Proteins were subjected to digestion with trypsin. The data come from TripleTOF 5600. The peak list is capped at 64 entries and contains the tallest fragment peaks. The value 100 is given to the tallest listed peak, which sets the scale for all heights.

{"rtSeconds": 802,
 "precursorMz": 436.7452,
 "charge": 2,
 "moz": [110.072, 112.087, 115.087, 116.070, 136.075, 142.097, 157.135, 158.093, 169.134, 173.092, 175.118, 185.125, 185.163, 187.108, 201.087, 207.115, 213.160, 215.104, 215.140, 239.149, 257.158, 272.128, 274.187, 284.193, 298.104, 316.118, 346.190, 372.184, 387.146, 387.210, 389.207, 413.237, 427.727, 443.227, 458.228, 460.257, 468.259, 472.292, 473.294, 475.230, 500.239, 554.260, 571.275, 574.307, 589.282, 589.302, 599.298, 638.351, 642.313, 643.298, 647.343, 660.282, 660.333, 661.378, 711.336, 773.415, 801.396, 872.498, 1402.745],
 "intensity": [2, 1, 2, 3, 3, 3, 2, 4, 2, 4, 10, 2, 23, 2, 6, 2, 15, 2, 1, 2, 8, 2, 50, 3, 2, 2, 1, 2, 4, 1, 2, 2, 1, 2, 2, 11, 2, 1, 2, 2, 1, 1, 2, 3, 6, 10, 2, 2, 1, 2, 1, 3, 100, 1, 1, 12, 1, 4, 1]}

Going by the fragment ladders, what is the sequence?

For precursor m/z 436.7452 and charge 2+: neutral mass 871.476 Da.

From a start of water plus a proton (19.018), the y ions read from the C-terminal end:
y1 175.118: +156.100 = R
y2 274.187: +99.069 = V
y3 389.207: +115.020 = D
y4 460.257: +71.050 = A
y5 589.302: +129.045 = E
y6 660.333: +71.031 = A
y7 773.415: +113.082 = L/I
Final y -> MH+: 99.07 = V

b series, N-terminal residue first, counted from a proton (1.007):
b2 213.160: +212.153 = perhaps L/I + V (order unknown)
b3 284.193: +71.033 = A
b4 413.237: +129.044 = E
b ion 599.298: +186.061 = perhaps W, or A + D, or E + G (order unknown)
From the last b ion to the whole peptide (MH+ - H2O): 255.17 = perhaps R + V (order unknown)

The assignment is VIAEADVR, and calculation gives its mass as 871.476 Da. Note that the steps do not separate L from I.

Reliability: 99%
Labelled peaks: 112.087: imm R-NH3; 158.093: y1-NH3+; 173.092: int. AE-CO; 175.118: y1+; 185.163: a2+; 187.108: int. DV-CO; 201.087: int. AE; 213.160: b2+; 215.104: int. DV; 257.158: y2-NH3+; 274.187: y2+; 284.193: b3+; 372.184: y3-NH3+; 387.210: y7++; 389.207: y3+; 413.237: b4+; 443.227: y4-NH3+; 460.257: y4+; 571.275: y5-H2O+; 589.302: y5+; 599.298: b6+; 642.313: y6-H2O+; 643.298: y6-NH3+; 660.333: y6+; 773.415: y7+